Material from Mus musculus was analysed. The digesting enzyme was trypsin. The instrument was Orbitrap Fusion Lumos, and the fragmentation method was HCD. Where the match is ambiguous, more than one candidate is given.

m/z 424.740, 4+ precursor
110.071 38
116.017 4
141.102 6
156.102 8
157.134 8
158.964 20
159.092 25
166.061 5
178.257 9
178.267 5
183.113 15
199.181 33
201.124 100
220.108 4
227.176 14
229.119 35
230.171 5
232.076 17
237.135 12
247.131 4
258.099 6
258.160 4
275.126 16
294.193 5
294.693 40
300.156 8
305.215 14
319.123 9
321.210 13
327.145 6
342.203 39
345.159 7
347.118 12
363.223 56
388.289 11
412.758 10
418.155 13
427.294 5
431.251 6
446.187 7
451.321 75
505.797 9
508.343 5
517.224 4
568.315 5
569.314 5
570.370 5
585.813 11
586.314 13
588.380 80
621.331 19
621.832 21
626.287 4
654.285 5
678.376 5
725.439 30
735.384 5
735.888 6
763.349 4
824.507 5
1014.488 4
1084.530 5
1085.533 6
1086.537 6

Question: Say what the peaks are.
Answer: 451.321: y1 +K[+304.2071]; 588.380: y2 +H; 294.693: y2++; 725.439: y3 +H; 363.223: y3++; 824.507: y4 +V; 412.758: y4++; 505.797: y5++ +W; 585.813: y6++ +C[+57.0215]; 621.331: y7++ +A; 735.384: y9++ +DI; 227.176: b2 +IL; 342.203: b3 +D; 570.370: y2-H2O; 199.181: a2; 201.124: internal LD-CO; 229.119: internal LD; 232.076: internal AC[+57.0215]; 237.135: internal VH; 247.131: internal HH-CO; 275.126: internal HH; 300.156: internal DIA; 319.123: internal C[+57.0215]W-CO; 345.159: internal IAC[+57.0215]; 347.118: internal C[+57.0215]W; 418.155: internal AC[+57.0215]W; 446.187: internal C[+57.0215]WV; 517.224: internal AC[+57.0215]WV; 110.071: Imm-H; 159.092: Imm-W; 305.215: tag ion; 586.314: y6++ iso1; 621.832: y7++ iso1; 735.888: y9++ iso1

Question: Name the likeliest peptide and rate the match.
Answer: ILDIAC[+57.0215]WVHHK[+304.2071]
Estimated confidence: 99%
Other candidates: none close

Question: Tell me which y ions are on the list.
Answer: y1, y2, y3, y4, y5, y6, y7 and y9.